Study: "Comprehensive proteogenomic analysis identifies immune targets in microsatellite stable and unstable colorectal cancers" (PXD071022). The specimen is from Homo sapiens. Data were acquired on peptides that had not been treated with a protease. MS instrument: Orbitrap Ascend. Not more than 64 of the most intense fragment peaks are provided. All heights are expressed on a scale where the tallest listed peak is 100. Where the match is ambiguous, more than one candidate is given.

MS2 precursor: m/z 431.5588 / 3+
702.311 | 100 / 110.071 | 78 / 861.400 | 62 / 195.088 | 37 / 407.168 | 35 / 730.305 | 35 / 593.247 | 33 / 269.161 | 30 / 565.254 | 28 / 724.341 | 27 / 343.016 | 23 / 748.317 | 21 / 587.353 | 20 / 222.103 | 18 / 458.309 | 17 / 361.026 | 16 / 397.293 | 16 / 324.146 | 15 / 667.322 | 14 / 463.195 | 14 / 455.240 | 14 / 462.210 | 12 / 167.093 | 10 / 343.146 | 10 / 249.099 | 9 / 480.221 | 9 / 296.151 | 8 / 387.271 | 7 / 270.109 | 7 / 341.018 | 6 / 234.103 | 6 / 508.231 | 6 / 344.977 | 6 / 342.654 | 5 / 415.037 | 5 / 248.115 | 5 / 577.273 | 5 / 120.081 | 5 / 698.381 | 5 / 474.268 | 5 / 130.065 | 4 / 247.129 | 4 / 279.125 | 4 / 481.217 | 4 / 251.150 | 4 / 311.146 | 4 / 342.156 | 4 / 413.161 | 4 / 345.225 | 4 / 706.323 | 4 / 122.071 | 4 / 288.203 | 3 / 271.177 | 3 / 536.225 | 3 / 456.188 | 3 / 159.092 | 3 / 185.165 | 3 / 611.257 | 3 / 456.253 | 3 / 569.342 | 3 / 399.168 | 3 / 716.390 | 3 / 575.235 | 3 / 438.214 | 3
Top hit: QHVDPEEAVRI 0.99
Modified residues: none; Chemical formula: C55H89N17O19; Calculated monoisotopic mass: 1291.6521 Da; Precursor error: +1.9 ppm; Protein: N-acyl-phosphatidylethanolamine-hydrolyzing phospholipase D (NAPEPLD, Q6IQ20); Organism: Homo sapiens; Observed mass: 1291.655 Da; Residues the ladder does not order: Q1-D4, R10-I11
Fragment matches: {"288.203": "y2", "387.271": "y3", "458.309": "y4", "587.353": "y5", "716.390": "y6", "480.221": "b4", "577.273": "b5", "706.323": "b6", "271.177": "y2-NH3", "569.342": "y5-H2O", "698.381": "y6-H2O", "248.115": "b2-H2O", "249.099": "b2-NH3", "462.210": "b4-H2O", "463.195": "b4-NH3", "110.071": "imm H"}